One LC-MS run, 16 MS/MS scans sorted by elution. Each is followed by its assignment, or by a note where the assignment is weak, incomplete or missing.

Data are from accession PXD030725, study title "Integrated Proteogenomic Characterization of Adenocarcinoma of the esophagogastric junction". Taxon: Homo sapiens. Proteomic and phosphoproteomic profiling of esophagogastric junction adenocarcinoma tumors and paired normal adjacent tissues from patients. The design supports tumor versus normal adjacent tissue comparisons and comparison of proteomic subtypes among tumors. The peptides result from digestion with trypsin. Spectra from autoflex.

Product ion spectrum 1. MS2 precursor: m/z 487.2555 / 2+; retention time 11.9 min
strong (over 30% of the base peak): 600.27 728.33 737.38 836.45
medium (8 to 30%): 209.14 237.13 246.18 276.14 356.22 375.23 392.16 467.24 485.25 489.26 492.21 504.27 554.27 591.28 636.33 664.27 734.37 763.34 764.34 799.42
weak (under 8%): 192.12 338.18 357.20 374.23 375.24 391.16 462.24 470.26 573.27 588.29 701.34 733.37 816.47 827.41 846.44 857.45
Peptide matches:
1. HVTFN[Deamidated]QVK - 0.95
Intensity explained: 66%
Source protein: Tryptophan--tRNA ligase, cytoplasmic (WARS1, P23381)
Precursor neutral mass: 972.496 Da
Residues the ladder does not order: none
Marked peaks: y6 at 737.38, y7 at 836.45, b6 at 728.33, b5 at 600.27, b4 at 485.25, y4 at 489.26, a2 at 209.14, b2 at 237.13, y5 at 636.33, y2 at 246.18, b4-H2O at 467.24, internal TFN[Deamidated]Q at 492.21, b7 at 827.41, y3 at 374.23, b3 at 338.18

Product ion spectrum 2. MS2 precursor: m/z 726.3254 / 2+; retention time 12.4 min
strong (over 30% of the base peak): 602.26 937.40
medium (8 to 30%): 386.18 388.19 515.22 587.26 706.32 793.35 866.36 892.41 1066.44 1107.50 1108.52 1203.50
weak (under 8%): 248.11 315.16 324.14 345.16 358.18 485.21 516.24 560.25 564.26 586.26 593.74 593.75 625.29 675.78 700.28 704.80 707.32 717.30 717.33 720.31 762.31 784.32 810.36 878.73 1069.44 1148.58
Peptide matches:
1. MAAAGGTVSGPSSAC[Carbamidomethyl]K - 0.80
Precursor neutral mass: 1450.636 Da
Marked peaks: y8 at 793.35, y12 at 1107.50, y7 at 706.32, y9 at 892.41, y14++ at 625.29, b7 at 560.25, precursor-H2O++ at 717.33, b4 at 345.16

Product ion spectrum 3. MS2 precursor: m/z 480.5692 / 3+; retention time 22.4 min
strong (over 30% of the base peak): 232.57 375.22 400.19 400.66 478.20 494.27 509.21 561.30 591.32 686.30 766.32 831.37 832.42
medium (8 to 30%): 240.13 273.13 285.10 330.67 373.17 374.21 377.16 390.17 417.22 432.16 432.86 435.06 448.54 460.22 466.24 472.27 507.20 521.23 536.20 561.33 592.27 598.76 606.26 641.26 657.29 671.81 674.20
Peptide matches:
1. NEQHVPGSPFTAR - 0.65
Precursor neutral mass: 1438.686 Da
Marked peaks: y5 at 591.32, y8 at 832.42, y4 at 494.27, b8-H2O at 831.37, b4 at 509.21, y6-H2O++ at 330.67, y9++ at 466.24, b7-NH3++ at 373.17

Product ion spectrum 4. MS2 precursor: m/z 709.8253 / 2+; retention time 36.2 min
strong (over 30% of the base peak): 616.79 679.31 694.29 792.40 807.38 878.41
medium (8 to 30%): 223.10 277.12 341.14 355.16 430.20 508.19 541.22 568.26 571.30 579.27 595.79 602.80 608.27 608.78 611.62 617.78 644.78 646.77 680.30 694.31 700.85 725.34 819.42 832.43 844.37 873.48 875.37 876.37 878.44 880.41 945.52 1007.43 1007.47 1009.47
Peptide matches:
1. ADPQEAIN[Deamidated]C[Carbamidomethyl]LMR - 0.99
Intensity explained: 42%
Source protein: Alpha-soluble NSF attachment protein (NAPA, P54920)
Precursor neutral mass: 1417.636 Da
Residues the ladder does not order: A1-D2, C9-R12
Marked peaks: y10++ at 616.79, y5 at 694.29, y6 at 807.38, y7 at 878.41, y4 at 579.27, y8 at 1007.47, b7 at 725.34, b5 at 541.22, y10-NH3++ M+1 at 608.78, y10-NH3++ at 608.27, internal PQE at 355.16, y9++ at 568.26, internal DPQ at 341.14

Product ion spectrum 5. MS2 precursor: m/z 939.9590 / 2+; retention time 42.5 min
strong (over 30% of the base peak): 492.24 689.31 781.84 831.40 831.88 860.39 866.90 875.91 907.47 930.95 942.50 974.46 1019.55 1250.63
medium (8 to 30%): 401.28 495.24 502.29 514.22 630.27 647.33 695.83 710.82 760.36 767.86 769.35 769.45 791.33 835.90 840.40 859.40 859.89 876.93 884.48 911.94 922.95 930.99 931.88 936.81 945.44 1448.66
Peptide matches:
1. GSVTFHC[Carbamidomethyl]ALGPEVANVAK with a sodium ion in place of a proton (+21.982 Da); the site is not settled - 0.90
Source protein: Polymeric immunoglobulin receptor (PIGR, P01833)
Precursor neutral mass: 1877.903 Da
Marked peaks: precursor-H2O++ at 930.95, b17++ at 866.90, b13++ at 689.31, b15++ at 781.84, b16++ at 831.40, y12 at 1250.63, b8 at 860.39, y10 at 1019.55, b5 at 492.24, y14++ at 767.86, b14 at 1448.66, y5 at 502.29

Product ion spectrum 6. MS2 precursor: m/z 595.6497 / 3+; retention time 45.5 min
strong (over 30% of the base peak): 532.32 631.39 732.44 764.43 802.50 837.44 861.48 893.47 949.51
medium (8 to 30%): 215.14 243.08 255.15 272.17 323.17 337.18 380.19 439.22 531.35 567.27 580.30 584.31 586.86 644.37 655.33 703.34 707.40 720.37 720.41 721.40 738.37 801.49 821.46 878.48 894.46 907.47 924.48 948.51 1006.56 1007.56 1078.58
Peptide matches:
1. N[Ammonia-loss]GKPVTTGVSETVFLPR - 0.70
Precursor neutral mass: 1783.927 Da
Marked peaks: y4 at 532.32, y5 at 631.39, y7 at 861.48, y6 at 732.44, b9 at 837.44, b8 at 738.37, y8 at 948.51, b8-H2O at 720.37, b4 at 380.19, a3 at 255.15, b6 at 580.30, b10 at 924.48, y2 at 272.17

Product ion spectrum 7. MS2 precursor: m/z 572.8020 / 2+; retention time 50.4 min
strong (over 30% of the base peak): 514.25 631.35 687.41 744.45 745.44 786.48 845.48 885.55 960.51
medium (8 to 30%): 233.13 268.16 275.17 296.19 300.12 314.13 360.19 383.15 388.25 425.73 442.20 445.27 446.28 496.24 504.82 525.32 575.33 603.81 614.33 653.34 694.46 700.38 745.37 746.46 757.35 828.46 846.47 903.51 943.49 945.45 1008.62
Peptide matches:
1. [Delta:H(2)C(2)]-SADTLWGIQK - 0.85
Intensity explained: 44%
Source protein: L-lactate dehydrogenase A chain (LDHA, P00338)
Precursor neutral mass: 1143.589 Da
Residues the ladder does not order: S1-A2, Q9-K10
Marked peaks: y5 at 631.35, y7 at 845.48, y8 at 960.51, b5 at 514.25, y6 at 744.45, y7-NH3 at 828.46, b3 at 300.12, y2 at 275.17, b4-H2O at 383.15, b5-H2O at 496.24, y5-NH3 at 614.33, y3 at 388.25, b7 at 757.35, y4 at 445.27, y8-NH3 at 943.49

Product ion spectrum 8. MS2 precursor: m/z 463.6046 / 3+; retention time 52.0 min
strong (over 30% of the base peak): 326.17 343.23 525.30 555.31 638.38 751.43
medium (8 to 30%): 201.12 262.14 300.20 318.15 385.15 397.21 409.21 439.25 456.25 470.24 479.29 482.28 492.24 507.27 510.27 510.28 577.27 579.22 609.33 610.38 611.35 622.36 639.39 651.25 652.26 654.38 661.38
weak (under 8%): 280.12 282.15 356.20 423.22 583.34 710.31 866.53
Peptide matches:
1. KAPLDIPVPDPVK - 0.90
Intensity explained: 59%
Source protein: Proteasome activator complex subunit 1 (PSME1, Q06323)
Precursor neutral mass: 1387.792 Da
Residues the ladder does not order: K1-D5, P9-D10, P11-K13
Marked peaks: y5 at 555.31, b5 at 525.30, b6 at 638.38, y7 at 751.43, internal PLD at 326.17, y3 at 343.23, a6 at 610.38, internal PVPD at 409.21, internal APLD at 397.21, y6 at 654.38

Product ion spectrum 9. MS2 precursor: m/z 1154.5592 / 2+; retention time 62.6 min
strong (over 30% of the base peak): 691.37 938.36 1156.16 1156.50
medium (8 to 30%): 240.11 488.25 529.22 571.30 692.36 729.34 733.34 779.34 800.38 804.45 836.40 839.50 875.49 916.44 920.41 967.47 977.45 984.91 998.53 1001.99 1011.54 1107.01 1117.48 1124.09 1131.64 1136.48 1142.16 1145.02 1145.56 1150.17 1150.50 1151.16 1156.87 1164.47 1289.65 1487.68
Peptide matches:
1. ASGFASEQC[Carbamidomethyl]PEGIVAISTNTLR - 0.60
Precursor neutral mass: 2307.104 Da
Marked peaks: y6 at 691.37, b9 at 938.36, y7 at 804.45, b11 at 1164.47, precursor-H2O++ at 1145.56, y8 at 875.49

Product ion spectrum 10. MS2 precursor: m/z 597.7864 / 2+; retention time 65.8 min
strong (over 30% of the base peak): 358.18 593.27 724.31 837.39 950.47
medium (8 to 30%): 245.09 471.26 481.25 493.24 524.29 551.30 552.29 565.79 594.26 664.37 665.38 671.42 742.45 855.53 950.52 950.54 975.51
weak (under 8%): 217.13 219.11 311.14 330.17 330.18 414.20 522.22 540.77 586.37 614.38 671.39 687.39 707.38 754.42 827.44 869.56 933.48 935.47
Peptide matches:
1. [Delta:H(2)C(2)]-M[Oxidation]ALLMAEMSR - 0.35
Precursor neutral mass: 1193.558 Da
Marked peaks: y7 at 837.39, y6 at 724.31, y5 at 593.27, b3 at 358.18, y8 at 950.47, b2 at 245.09, precursor-CH4SO++ at 565.79, b4 at 471.26, a3 at 330.18

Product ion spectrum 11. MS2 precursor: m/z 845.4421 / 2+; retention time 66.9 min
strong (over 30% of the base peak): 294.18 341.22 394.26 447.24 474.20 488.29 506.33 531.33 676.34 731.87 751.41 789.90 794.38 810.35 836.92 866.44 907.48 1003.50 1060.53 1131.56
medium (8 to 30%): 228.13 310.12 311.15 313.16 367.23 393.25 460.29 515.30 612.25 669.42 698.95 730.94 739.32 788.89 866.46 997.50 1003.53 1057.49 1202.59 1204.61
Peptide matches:
1. LNLFAAGHDGGMIVFK - 0.99
Intensity explained: 55%
Source protein: Coatomer subunit alpha (COPA, P53621)
Precursor neutral mass: 1688.870 Da
Residues the ladder does not order: G10-M12, F15-K16
Marked peaks: y10 at 1060.53, y8 at 866.44, y14++ at 731.87, y11 at 1131.56, b4 at 488.29, y7 at 751.41, y9 at 1003.50, y2 at 294.18, b3 at 341.22, y4 at 506.33, precursor-NH3++ at 836.92, a4 at 460.29, y15++ at 788.89, b2 at 228.13, y12 at 1202.59, y3 at 393.25, internal GHD at 310.12

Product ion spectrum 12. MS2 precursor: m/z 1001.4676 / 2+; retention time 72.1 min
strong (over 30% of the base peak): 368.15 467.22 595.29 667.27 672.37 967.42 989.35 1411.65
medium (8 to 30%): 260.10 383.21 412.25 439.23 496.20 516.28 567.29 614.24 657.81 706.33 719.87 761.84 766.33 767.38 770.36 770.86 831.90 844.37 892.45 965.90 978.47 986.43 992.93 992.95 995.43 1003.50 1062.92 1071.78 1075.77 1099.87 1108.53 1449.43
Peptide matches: not identified
Precursor neutral mass: 2000.921 Da

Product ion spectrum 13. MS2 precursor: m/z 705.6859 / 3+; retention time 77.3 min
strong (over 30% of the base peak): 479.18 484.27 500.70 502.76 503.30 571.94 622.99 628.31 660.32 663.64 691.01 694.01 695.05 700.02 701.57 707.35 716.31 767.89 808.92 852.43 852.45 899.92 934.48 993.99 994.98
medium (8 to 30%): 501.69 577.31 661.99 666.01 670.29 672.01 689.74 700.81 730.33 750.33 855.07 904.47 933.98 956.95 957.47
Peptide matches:
1. TFYGLHQDFPSVVLVGLGK and a calcium ion in place of two protons (+37.947 Da), position not fixed by the fragments - 0.40
Precursor neutral mass: 2114.036 Da
Marked peaks: precursor-NH3+++ at 700.02, b8++ at 500.70, y16++ at 852.45, y17++ M+1 at 934.48, b16++ at 899.92, y17+++ at 622.99, y18+++ at 672.01, y17++ at 933.98

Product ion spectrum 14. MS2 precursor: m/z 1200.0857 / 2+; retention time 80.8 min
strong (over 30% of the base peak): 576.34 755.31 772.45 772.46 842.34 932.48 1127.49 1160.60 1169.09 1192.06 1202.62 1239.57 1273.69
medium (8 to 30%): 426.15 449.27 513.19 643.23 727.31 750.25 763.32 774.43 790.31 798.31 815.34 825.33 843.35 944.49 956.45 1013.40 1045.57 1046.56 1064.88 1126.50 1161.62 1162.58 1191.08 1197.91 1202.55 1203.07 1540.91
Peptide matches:
1. M[Oxidation]FMSELSGNIIDIC[Carbamidomethyl]PVGALTSK - 0.70
2. MFM[Oxidation]SELSGNIIDIC[Carbamidomethyl]PVGALTSK - 0.30
The doubt is over which residue is modified.
Source protein: NADH-ubiquinone oxidoreductase 75 kDa subunit, mitochondrial (NDUFS1, P28331)
Precursor neutral mass: 2398.157 Da
Marked peaks, taking the likeliest candidate: y9 at 932.48, y6 at 576.34, y11 at 1160.60, b6 at 755.31, b7 at 842.34, y12 at 1273.69, y8 at 772.46, b11 at 1239.57, precursor-H2O++ at 1191.08, b9 at 1013.40, b10 at 1126.50, y10 M+1 at 1046.56, y10 at 1045.57, b3 at 426.15, b4 at 513.19

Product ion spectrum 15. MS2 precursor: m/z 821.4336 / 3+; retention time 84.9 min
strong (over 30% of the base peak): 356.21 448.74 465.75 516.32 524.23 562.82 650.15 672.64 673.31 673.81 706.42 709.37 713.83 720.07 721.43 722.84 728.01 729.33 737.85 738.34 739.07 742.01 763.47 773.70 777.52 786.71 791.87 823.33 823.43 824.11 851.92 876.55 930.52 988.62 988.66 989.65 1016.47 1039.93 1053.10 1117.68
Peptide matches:
1. KPLHYAADC[Trioxidation]GQLEILEFLLLK - 0.25
Precursor neutral mass: 2461.279 Da
Marked peaks: y9 at 1117.68, b9++ at 524.23, b13-NH3++ at 729.33, b12++ at 673.31, b8++ at 448.74, b13++ at 737.85

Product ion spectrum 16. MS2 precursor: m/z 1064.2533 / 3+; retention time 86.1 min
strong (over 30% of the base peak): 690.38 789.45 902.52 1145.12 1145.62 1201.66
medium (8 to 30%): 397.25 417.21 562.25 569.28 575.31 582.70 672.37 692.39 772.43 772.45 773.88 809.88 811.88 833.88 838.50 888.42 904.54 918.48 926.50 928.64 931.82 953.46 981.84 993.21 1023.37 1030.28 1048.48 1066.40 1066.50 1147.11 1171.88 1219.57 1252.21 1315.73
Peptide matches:
1. ITSLFQVLPQQVSIEAIQEVEMLPRPPK - 0.60
Precursor neutral mass: 3189.738 Da
Marked peaks: y20++ M+1 at 1145.62, b7 at 789.45, y21++ at 1201.66, y20++ at 1145.12, b8 at 902.52, b6 at 690.38, b4-H2O at 397.25, b6-H2O at 672.37, b7-NH3 at 772.43, y7 at 838.50